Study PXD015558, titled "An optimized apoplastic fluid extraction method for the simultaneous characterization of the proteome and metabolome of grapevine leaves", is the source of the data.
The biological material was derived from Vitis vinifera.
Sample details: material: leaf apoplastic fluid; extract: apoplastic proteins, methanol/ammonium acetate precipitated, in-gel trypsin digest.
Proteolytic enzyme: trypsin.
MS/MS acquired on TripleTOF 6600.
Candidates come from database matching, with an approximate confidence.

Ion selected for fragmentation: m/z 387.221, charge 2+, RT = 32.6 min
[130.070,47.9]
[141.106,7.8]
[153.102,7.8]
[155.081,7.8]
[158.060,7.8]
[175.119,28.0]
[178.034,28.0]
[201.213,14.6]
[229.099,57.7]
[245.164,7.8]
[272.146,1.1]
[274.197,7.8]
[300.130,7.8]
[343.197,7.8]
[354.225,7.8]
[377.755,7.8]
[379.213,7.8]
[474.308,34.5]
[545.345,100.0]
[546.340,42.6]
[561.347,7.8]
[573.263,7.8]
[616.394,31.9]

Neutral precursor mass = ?
From (m/z − 1.00728) × 2 we get 772.427 Da.

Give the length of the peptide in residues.
It contains 7 residues.

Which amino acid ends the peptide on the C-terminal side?
Residue: arginine (R).

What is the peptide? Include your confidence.
  [+26.0157]-MAASLVR [85%]

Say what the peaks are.
a1 at 130.070, b1 at 158.060, y1 at 175.119, b2 at 229.099, a3 at 272.146, y2 at 274.197, b3 at 300.130, internal AASL at 343.197, y4 at 474.308, y5 at 545.345, y5 13C at 546.340, y6 at 616.394

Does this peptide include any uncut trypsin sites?
Missed sites: 0.

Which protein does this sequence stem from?
Peroxidase (VitviT2T_007800, A0ABY9C0T7), residues 61 to 67 (shared; other genes: 2).

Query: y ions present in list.
y1, y2, y4, y5 and y6.